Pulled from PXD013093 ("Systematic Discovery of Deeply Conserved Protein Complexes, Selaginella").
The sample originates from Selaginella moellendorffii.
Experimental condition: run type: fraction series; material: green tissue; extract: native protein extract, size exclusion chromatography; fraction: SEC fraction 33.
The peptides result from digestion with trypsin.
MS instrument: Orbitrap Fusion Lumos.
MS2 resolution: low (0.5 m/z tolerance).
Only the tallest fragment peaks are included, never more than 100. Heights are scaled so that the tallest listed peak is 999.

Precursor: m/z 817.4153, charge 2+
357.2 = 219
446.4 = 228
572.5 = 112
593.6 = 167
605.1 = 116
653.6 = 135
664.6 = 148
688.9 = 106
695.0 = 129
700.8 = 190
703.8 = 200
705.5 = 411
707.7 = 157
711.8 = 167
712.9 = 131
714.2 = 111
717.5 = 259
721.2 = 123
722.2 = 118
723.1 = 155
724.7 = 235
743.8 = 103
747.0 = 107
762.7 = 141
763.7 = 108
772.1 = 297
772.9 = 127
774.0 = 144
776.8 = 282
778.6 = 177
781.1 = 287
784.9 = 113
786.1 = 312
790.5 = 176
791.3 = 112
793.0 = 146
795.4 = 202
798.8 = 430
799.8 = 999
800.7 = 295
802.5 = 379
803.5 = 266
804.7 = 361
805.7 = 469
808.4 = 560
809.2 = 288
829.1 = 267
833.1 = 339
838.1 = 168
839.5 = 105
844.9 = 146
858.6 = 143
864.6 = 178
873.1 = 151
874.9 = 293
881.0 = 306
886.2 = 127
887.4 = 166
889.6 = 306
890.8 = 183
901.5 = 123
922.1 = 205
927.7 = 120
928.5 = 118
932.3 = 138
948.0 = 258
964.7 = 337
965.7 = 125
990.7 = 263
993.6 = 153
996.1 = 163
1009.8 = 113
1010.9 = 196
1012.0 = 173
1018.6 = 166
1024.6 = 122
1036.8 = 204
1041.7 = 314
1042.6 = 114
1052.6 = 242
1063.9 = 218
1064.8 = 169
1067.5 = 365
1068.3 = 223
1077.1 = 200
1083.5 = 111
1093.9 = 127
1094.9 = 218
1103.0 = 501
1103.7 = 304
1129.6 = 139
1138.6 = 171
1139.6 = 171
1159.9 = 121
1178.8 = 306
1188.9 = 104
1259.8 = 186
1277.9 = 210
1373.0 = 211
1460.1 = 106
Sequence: DLQVDVNDAAFALSR
Probability correct: 0.99
Other candidates: none
Molecular formula: C70H112N20O25
Neutral mass: 1632.816 Da
Residues the ladder does not order: D1-L2, N7-A9, S14-R15
Peak labels:
  446.4 y4
  593.6 y5
  664.6 y6
  964.7 y9
  1063.9 y10
  1178.8 y11
  1277.9 y12
  703.8 y13(2+)
  357.2 b3
  1041.7 b10
  1188.9 b11
  1259.8 b12
  1373.0 b13
  653.6 b6-17
  1024.6 b10-17
  808.4 p-18(2+)
  965.7 y9 M+1
  1042.6 b10 M+1
  1064.8 y10 M+1